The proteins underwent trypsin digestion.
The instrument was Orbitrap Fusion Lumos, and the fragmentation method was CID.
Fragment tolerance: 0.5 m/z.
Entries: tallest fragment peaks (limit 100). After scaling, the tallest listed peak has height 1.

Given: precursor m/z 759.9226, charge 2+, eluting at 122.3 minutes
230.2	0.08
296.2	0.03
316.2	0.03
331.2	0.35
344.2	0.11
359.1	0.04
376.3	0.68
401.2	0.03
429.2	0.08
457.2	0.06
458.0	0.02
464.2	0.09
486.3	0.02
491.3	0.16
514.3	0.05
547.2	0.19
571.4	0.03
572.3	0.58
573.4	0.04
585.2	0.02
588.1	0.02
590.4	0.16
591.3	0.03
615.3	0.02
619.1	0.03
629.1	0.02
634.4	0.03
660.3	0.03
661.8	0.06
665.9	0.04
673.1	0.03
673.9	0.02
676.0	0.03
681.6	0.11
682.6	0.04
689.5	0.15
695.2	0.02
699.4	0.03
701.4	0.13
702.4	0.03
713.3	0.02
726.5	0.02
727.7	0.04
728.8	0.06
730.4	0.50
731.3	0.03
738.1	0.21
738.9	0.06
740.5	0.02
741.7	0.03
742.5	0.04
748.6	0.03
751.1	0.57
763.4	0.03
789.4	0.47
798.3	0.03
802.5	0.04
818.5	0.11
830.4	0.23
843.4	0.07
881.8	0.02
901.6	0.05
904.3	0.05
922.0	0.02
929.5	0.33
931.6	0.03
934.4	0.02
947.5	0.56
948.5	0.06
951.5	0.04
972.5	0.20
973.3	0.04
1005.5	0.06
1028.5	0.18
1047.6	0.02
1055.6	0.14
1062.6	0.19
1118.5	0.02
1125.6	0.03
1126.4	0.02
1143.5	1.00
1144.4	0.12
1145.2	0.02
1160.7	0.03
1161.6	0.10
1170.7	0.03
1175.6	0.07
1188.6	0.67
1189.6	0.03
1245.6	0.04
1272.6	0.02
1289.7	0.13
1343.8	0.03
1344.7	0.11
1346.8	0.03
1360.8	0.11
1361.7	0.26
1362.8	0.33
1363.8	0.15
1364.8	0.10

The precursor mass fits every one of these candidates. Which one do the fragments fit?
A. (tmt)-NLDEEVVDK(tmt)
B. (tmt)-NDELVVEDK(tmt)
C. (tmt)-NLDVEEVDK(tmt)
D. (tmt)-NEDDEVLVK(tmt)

Option A, (tmt)-NLDEEVVDK(tmt). How many b and y ions does each candidate match? 17 for A, 10 for B, 13 for C and 6 for D.

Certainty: 0.99
Identified fragments: 316.2 (a1), 344.2 (b1), 376.3 (y1), 429.2 (a2), 457.2 (b2), 491.3 (y2), 572.3 (b3), 590.4 (y3), 591.3 (y3 iso1), 689.5 (y4), 701.4 (b4), 702.4 (b4 iso1), 751.1 (parent-H2O^2+), 818.5 (y5), 830.4 (b5), 929.5 (b6), 947.5 (y6), 948.5 (y6 iso1), 1028.5 (b7), 1062.6 (y7), 1125.6 (b8-H2O), 1143.5 (b8), 1144.4 (b8 iso1), 1175.6 (y8)